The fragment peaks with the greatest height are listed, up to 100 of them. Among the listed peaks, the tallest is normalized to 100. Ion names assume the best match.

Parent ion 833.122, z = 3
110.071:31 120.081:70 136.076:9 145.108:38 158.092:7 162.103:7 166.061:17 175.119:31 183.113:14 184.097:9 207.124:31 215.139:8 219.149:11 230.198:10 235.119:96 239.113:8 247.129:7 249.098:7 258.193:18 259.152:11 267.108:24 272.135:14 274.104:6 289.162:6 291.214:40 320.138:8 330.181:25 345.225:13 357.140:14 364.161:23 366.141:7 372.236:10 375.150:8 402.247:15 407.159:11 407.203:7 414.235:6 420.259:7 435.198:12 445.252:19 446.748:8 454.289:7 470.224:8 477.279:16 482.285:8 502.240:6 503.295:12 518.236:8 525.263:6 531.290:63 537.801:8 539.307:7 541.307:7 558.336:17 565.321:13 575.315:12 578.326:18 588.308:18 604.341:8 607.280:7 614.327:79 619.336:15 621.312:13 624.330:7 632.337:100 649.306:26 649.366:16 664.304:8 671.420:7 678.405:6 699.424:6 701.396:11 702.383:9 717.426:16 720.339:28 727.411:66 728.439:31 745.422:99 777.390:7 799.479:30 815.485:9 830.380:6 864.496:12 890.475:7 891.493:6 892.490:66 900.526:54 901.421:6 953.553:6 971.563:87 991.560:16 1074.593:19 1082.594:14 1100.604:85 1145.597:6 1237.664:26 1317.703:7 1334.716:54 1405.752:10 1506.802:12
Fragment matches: 175.12 -> y1 +R; 289.16 -> y2 +N; 445.25 -> y4 +GV; 558.34 -> y5 +I; 671.42 -> y6 +I; 728.44 -> y7 +G; 799.48 -> y8 +A; 900.53 -> y9 +T; 971.56 -> y10 +A; 1100.60 -> y11 +E; 1237.66 -> y12 +H; 619.34 -> y12++; 1334.72 -> y13 +P; 1405.75 -> y14 +A; 1506.80 -> y15 +T; 258.19 -> b1 +(+144.10)-I; 345.23 -> b2 +S; 402.25 -> b3 +G; 531.29 -> b4 +E; 632.34 -> b5 +T; 745.42 -> b6 +I; 892.49 -> b7 +F; 991.56 -> b8 +V; 158.09 -> y1-NH3; 272.14 -> y2-NH3; 541.31 -> y5-NH3; 953.55 -> y10-H2O; 477.28 -> y10-H2O++; 1082.59 -> y11-H2O; 614.33 -> b5-H2O; 727.41 -> b6-H2O; 1074.59 -> b9-H2O; 230.20 -> a1; 503.30 -> a4; 604.34 -> a5; 717.43 -> a6; 864.50 -> a7; 207.12 -> int. PH-CO; 215.14 -> int. TI; 235.12 -> int. PH; 239.11 -> int. HE-CO; 249.10 -> int. HE-H2O; 267.11 -> int. HE; 274.10 -> int. SGE; 364.16 -> int. PHE; 375.15 -> int. SGET; 407.20 -> int. TAPH; 435.20 -> int. APHE; 607.28 -> int. PHEATA; 110.07 -> imm H; 120.08 -> imm F; 145.11 -> cleaved tag
Best match: (+144.10)-ISGETIFVTAPHEATAGIIGVNR
Estimated probability: 99%
Modified residues: an iTRAQ 4-plex tag on the N-terminus
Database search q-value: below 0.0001
Observed mass: 2496.344 Da
Residues whose order the peaks leave open: G20-V21

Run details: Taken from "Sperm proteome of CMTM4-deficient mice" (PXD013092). Organism: Mus musculus. Recorded for this sample: material: sperm; itraq mix: Cmtm4 knockout and wild type. Digestion protease: trypsin. Measurements were performed with Q Exactive as the instrument.